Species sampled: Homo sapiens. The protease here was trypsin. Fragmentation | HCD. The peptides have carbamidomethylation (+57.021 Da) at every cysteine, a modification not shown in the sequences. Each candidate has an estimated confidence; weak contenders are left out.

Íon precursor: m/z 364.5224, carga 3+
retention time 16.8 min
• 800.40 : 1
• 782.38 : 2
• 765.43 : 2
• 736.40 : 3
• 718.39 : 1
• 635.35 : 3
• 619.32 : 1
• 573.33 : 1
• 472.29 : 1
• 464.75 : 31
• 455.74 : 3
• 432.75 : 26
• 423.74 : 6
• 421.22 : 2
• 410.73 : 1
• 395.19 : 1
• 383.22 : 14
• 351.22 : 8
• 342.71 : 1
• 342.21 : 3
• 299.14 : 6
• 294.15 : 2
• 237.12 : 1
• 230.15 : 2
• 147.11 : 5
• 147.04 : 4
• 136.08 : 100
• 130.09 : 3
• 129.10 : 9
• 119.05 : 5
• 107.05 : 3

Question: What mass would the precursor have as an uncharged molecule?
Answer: 1090.545 Da, calculated as (m/z − 1.00728) × 3.

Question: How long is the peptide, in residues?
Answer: Its length is 8 residues.

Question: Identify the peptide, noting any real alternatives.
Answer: YYTRITM[Oxidation]K (99%)

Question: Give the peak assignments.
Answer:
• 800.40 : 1 unknown
• 782.38 : 2 unknown
• 765.43 : 2 y6
• 736.40 : 3 unknown
• 718.39 : 1 unknown
• 635.35 : 3 unknown
• 619.32 : 1 unknown
• 573.33 : 1 unknown
• 472.29 : 1 internal TRIT
• 464.75 : 31 y7++
• 455.74 : 3 y7-H2O++
• 432.75 : 26 y7-CH4SO++
• 423.74 : 6 unknown
• 421.22 : 2 internal YTR
• 410.73 : 1 unknown
• 395.19 : 1 y3
• 383.22 : 14 y6++
• 351.22 : 8 y6-CH4SO++
• 342.71 : 1 unknown
• 342.21 : 3 unknown
• 299.14 : 6 a2
• 294.15 : 2 y2
• 237.12 : 1 unknown
• 230.15 : 2 y2-CH4SO
• 147.11 : 5 y1
• 147.04 : 4 unknown
• 136.08 : 100 immonium Y
• 130.09 : 3 y1-NH3
• 129.10 : 9 y1-H2O
• 119.05 : 5 unknown
• 107.05 : 3 unknown

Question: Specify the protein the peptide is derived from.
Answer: 26S proteasome non-ATPase regulatory subunit 12 (PSMD12, O00232), residues 369 to 376.